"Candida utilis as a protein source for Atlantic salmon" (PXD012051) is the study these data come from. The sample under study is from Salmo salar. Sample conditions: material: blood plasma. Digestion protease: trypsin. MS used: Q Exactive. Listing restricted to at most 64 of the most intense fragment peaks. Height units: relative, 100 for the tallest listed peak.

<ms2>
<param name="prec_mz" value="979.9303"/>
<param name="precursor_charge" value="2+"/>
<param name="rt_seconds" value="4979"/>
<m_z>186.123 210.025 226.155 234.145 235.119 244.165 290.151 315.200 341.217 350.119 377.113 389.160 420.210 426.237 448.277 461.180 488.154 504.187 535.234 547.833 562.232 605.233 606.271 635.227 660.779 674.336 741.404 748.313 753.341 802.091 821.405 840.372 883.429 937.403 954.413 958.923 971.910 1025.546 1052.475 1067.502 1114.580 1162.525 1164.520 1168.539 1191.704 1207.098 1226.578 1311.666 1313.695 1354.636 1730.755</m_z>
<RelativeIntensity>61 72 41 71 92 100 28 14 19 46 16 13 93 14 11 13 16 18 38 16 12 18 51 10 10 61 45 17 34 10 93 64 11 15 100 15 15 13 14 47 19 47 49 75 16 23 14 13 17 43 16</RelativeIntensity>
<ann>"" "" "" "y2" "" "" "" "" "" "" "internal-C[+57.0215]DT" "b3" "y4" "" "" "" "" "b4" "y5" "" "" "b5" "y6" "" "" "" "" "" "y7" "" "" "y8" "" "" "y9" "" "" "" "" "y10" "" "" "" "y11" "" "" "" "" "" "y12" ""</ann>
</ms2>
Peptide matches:
- GK[+43.0058]C[+57.0215]DTWTINSFADGESK (45%)
- [+43.0058]-GKC[+57.0215]DTWTINSFADGESK (40%)
Positional isomers that this scan does not fully resolve.
Precursor neutral mass: 1957.846 Da